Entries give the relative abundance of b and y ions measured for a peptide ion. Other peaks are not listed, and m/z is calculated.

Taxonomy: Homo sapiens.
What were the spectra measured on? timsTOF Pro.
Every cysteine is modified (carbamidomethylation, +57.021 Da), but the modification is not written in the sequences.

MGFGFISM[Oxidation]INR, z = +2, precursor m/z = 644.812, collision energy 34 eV
289.162 27 y2
336.138 43 b3
393.159 39 b4
402.246 55 y3
540.228 25 b5
549.281 23 y4
636.313 100 y5
653.312 54 b6
740.344 48 b7
749.397 37 y6
896.466 27 y7
953.487 48 y8
1100.556 11 y9
1114.506 36 b10
1157.577 41 y10

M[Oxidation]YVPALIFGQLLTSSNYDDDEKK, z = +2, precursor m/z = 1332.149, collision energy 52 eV
311.106 69 b2
404.250 36 y3
410.174 100 b3
519.277 13 y4
578.264 60 b5
634.304 12 y5
691.348 64 b6
749.331 56 y6
804.432 34 b7
951.501 40 b8
1136.581 11 b10
1200.501 12 y10
1249.665 38 b11
1301.549 38 y11
1414.633 27 y12
1463.797 47 b13
1527.717 51 y13

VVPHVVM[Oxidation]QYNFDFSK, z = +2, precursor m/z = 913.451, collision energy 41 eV
381.213 79 y3
433.256 49 b4
496.240 61 y4
532.324 46 b5
631.393 41 b6
643.309 62 y5
778.428 39 b7
906.487 100 b8
920.415 33 y7
1195.509 29 y9
1294.577 31 y10
1393.646 57 y11
1445.688 28 b12

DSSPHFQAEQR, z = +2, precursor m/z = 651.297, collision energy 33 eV
303.178 84 y2
387.151 31 b4
432.220 42 y3
503.257 60 y4
524.210 87 b5
631.316 100 y5
671.278 30 b6
778.384 98 y6
799.337 20 b7
870.374 43 b8
915.443 21 y7
999.417 35 b9
1012.496 65 y8

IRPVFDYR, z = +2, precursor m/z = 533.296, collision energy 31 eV
270.192 14 b2
338.182 100 y2
453.209 7 y3
466.314 10 b4
600.278 11 y4
613.382 9 b5
699.346 3 y5
728.409 79 b6
796.399 47 y6
891.472 3 b7
952.500 9 y7

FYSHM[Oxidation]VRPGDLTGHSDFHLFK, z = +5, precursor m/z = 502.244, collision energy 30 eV
272.666 100 y4²⁺
294.181 56 y2
311.139 80 b2
391.171 83 b6²⁺
407.265 68 y3
544.324 81 y4
603.772 44 b10²⁺
660.314 11 b11²⁺
691.393 27 y5
893.452 62 y7